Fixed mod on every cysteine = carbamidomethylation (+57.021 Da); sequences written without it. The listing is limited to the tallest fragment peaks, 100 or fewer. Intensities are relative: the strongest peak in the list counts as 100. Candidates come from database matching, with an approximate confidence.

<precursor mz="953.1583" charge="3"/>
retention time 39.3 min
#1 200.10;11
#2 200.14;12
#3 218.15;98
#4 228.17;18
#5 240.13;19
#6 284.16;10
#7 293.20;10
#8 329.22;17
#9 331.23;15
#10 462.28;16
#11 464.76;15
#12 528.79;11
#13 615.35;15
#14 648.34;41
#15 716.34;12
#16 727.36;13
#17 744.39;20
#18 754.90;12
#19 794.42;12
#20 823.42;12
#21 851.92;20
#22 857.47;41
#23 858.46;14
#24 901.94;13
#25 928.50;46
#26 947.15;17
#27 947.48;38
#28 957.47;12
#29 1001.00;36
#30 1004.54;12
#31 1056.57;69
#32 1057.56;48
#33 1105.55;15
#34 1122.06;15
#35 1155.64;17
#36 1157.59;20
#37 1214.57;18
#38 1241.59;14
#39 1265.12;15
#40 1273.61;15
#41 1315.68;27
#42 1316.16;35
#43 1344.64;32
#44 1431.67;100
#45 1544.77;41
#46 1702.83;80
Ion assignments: 218.15 y2 +AK, 331.23 y3 +I, 462.28 y4 +M, 648.34 y6 +GE, 1004.54 y9 +KEV, 1273.61 y12 +N[-17.0265]GD, 1344.64 y13 +A, 1431.67 y14 +S, 716.34 y14++, 1544.77 y15 +I, 823.42 y16++ +T, 1702.83 y17 +G, 851.92 y17++, 1001.00 y20++ +AQV, 1057.56 y21++ +I, 1122.06 y22++ +E, 1157.59 y23++ +A, 1265.12 y25++ +TN, 1315.68 y26++ +T, 228.17 b2 +KV, 329.22 b3 +T, 615.35 b6 +TNA, 744.39 b7 +E, 857.47 b8 +I, 928.50 b9 +A, 464.76 b9++, 1056.57 b10 +Q, 528.79 b10++, 1155.64 b11 +V, 1105.55 b22++, 200.14 y2-H2O, 727.36 b7-NH3, 947.15 parent-H2O+++, 947.48 parent-NH3+++, 200.10 internal AQ
Best hit: KVTTNAEIAQVGTISAN[-17.0265]GDKEVGEMIAK, 70%

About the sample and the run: The biological source of the sample is Caulobacter vibrioides. Formaldehyde-crosslinked cells grown in M2G with xylose were lysed (French press, Triton X-100), anti-FLAG magnetic bead pull-down, on-bead trypsin digestion, C18 cleanup, LC-MS/MS on Q Exactive Plus. Recorded for this sample: strain: NA1000 derivative; material: cells; extract: anti-FLAG co-immunoprecipitation after formaldehyde crosslinking. The digesting enzyme was trypsin. Instrument and fragmentation method: Q Exactive Plus, HCD.